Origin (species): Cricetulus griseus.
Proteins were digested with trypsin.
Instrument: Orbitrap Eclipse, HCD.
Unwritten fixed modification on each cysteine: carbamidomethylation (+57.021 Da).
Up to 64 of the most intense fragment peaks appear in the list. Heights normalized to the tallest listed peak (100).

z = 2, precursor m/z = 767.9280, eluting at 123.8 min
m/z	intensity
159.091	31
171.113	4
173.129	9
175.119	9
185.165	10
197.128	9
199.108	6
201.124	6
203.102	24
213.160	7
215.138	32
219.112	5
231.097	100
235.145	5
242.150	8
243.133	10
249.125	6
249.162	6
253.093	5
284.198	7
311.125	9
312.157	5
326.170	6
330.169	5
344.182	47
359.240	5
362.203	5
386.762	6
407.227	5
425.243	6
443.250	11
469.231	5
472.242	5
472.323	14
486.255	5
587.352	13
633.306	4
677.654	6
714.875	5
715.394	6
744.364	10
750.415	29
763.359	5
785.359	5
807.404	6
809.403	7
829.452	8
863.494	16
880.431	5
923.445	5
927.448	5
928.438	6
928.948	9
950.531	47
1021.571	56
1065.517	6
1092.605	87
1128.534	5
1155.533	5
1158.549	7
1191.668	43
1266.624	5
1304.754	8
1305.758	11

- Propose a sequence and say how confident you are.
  {"TEIVAASLYDLLAR": "near certain, 99%"}

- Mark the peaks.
  - internal VA, 171.113
- internal SL-CO, 173.129
- y1+, 175.119
- internal IV-CO, 185.165
- internal SL, 201.124
- a2+, 203.102
- internal IV, 213.160
- internal EI-CO, 215.138
- b2+, 231.097
- internal VAA, 242.150
- internal EI, 243.133
- internal IVA, 284.198
- b3-H2O+, 326.170
- b3+, 344.182
- y3+, 359.240
- b4-H2O+, 425.243
- b4+, 443.250
- y4+, 472.323
- y5+, 587.352
- y6+, 750.415
- y7+, 863.494
- y8+, 950.531
- y9+, 1021.571
- y10+, 1092.605
- y11+, 1191.668
- y12+, 1304.754
- y12+ M+1, 1305.758

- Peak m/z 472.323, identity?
  The peak at m/z 472.323 comes from y4+, that is, the last 4 residues (LLAR), charge 1+.

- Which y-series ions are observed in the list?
  y1, y3, y4, y5, y6, y7, y8, y9, y10, y11 and y12.

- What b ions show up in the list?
  b2, b3 and b4.